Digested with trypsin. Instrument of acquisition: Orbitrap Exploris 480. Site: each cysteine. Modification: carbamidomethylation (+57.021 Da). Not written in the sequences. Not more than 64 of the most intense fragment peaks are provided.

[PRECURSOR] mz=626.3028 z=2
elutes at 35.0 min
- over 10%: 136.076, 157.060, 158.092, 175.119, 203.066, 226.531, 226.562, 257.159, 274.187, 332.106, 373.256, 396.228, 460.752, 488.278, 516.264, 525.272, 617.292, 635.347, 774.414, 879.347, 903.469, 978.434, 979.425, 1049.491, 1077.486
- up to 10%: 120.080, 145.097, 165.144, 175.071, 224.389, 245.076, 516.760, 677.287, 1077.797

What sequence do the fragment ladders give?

Charge 2+ and m/z 626.3028 put the neutral mass of the precursor at 1250.591 Da.

Series: y; read from: C-terminus; start: water plus a proton (19.018):
y1 175.119: +156.101 = R
y2 274.187: +99.068 = V
y3 373.256: +99.069 = V
y4 488.278: +115.022 = D
y5 635.347: +147.069 = F
What is left from the last y ion to MH+: 616.25 = residues left unassigned

b ladder from the N-terminus, baseline proton = 1.007:
b2 203.066: +202.059 = possibly A + M, or D + S
b3 332.106: +129.040 = E
b 879.347: +547.241 = residues left unassigned
b 1077.486: +198.139 = maybe V + V
Between the last b ion and the whole peptide (MH+ - H2O): 156.10 = R

From b 332.106, y 635.347 and the neutral mass: 285.15 = possibly E + R, or V + W

What the steps support is <gap 202.059>E<gap 285.15>FDVVR; they leave the rest open.

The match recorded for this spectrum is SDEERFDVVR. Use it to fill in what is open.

- SD: calculated 202.059, observed 202.059
- ER: calculated 285.144, observed 285.15
The peptide's calculated mass is 1250.589 Da.

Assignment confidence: 0.99
Ions assigned: 175.12 is y1 +R | 274.19 is y2 +V | 373.26 is y3 +V | 488.28 is y4 +D | 635.35 is y5 +F | 396.23 is y6^2+ +R | 460.75 is y7^2+ +E | 525.27 is y8^2+ +E | 203.07 is b2 +SD | 332.11 is b3 +E | 879.35 is b7 | 1077.49 is b9 +VV | 158.09 is y1-17 | 257.16 is y2-17 | 774.41 is y6-17 | 903.47 is y7-17 | 516.26 is y8-18^2+ | 516.76 is y8-17^2+ | 175.07 is a2 | 1049.49 is a9 | 617.29 is precursor-18^2+ | 245.08 is int(DE) | 120.08 is immonium F